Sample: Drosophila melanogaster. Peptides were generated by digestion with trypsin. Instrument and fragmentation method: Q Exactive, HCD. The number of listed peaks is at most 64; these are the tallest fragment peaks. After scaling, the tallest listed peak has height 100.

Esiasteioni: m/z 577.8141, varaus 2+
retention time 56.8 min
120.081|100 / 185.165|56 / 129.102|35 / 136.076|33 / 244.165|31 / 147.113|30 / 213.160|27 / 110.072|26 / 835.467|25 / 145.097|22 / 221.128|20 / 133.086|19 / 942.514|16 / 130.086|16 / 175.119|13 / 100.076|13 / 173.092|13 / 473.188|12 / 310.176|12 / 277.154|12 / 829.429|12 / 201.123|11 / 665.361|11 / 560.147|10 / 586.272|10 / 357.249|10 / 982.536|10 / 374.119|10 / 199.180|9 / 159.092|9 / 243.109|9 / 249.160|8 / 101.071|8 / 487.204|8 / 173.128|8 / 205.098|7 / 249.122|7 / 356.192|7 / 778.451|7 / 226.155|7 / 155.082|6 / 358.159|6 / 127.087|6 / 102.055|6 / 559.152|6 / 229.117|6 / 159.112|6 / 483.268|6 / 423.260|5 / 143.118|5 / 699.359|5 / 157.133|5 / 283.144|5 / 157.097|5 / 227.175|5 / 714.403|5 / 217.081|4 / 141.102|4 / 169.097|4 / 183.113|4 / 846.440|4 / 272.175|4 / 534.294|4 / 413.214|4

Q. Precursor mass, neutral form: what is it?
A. 1153.614 Da = 2 × (m/z − 1.00728).

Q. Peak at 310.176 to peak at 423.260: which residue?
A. The gap comes to 113.084. The residue that fits is leucine or isoleucine (L/I), residue mass 113.084.

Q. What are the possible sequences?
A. ATFGLNQLYK [0.99]

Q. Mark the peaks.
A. {"imm Q": 101.071, "imm F": 120.081, "y1-H2O": 129.102, "y1-NH3": 130.086, "imm Y": 136.076, "a2": 145.097, "y1": 147.113, "b2-H2O": 155.082, "b2": 173.092, "y2": 310.176, "int. LNQ": 356.192, "int. GLNQ": 413.214, "y3": 423.260, "y4-NH3": 534.294, "y5": 665.361, "y6": 778.451, "y7": 835.467, "y8": 982.536}

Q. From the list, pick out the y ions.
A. y1, y2, y3, y5, y6, y7 and y8.